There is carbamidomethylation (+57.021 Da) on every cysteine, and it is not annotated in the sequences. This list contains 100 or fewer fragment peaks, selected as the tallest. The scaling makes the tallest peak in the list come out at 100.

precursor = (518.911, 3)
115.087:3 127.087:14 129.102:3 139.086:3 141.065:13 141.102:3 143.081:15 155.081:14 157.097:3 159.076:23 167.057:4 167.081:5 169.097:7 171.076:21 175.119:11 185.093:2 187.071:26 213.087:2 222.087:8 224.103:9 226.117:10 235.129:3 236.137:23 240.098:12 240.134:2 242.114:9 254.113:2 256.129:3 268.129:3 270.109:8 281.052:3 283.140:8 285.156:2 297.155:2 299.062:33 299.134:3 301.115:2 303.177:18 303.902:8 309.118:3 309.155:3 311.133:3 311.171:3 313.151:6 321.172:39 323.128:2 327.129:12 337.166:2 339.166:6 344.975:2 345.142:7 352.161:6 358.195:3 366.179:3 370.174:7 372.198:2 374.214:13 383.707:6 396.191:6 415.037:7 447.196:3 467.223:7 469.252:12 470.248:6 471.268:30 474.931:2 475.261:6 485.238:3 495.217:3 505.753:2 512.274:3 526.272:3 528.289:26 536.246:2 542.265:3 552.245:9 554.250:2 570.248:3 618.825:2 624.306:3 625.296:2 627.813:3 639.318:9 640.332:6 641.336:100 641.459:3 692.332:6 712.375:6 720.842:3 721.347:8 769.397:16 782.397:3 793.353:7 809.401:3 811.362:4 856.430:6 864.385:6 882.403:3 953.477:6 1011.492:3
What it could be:
- GETGP(ox)AGP(ox)SGAP(ox)GPAGAR (confidence 65%)
Observed mass: 1553.711 Da
Labelled peaks:
127.087 internal-GP-CO
141.102 internal-PA-CO
143.081 internal-GP(ox)-CO
155.081 internal-GP
157.097 internal-P(ox)A-CO
159.076 a2+
169.097 internal-PA
171.076 internal-GP(ox)
175.119 y1+
185.093 internal-P(ox)A
187.071 b2+
226.117 internal-GPA
236.137 y5++
242.114 internal-GP(ox)A
268.129 internal-P(ox)GP
270.109 b3-H2O+
283.140 internal-GPAG
297.155 internal-PAGA
299.134 internal-GP(ox)AG
303.177 y3+
321.172 y7++
327.129 b4-H2O+
339.166 internal-AP(ox)GP
345.142 b4+
374.214 y4+
467.223 internal-P(ox)GPAGA
471.268 y5+
485.238 y11++
528.289 y6+
624.306 y7-NH3+
625.296 y15-H2O++
641.336 y7+
712.375 y8+
769.397 y9+
856.430 y10+

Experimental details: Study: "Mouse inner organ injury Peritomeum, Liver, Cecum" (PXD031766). Source organism: Mus musculus. The proteins were cleaved with trypsin. The instrument was Q Exactive HF, and the fragmentation method was HCD.